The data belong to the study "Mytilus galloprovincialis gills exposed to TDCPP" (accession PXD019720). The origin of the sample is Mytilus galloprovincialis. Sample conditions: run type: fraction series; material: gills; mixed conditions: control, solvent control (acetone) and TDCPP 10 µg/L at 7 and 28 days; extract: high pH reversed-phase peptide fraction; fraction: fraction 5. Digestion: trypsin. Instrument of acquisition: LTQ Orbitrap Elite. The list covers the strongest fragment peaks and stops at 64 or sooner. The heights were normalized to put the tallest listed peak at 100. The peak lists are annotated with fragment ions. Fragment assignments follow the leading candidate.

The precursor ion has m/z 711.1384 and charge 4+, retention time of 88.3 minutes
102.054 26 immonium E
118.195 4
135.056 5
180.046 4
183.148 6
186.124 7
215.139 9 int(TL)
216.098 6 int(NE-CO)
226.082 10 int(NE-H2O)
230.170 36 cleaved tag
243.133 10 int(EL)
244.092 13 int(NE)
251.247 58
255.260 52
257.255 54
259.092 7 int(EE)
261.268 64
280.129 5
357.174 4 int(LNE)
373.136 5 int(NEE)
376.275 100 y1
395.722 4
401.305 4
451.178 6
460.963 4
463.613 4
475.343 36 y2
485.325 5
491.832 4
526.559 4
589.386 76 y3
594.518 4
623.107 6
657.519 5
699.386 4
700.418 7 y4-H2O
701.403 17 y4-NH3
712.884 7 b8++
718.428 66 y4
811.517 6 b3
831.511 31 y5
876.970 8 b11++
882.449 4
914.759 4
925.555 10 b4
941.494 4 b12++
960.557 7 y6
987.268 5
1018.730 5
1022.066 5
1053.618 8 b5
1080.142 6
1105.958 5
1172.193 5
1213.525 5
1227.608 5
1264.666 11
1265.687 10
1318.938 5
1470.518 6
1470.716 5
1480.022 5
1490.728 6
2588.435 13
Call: (+229.16)-SK(+229.16)HNQQNETLNEELENVK(+229.16)
Probability: 99%
Chemical formula: C112[13C]12H204N31[15N]3O41
Precursor error: +0.3 ppm
Matched intensity: 54%
Backbone bonds with an ion: 11 of 17
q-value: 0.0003
Organism: Mytilus galloprovincialis
Observed mass: 2840.524 Da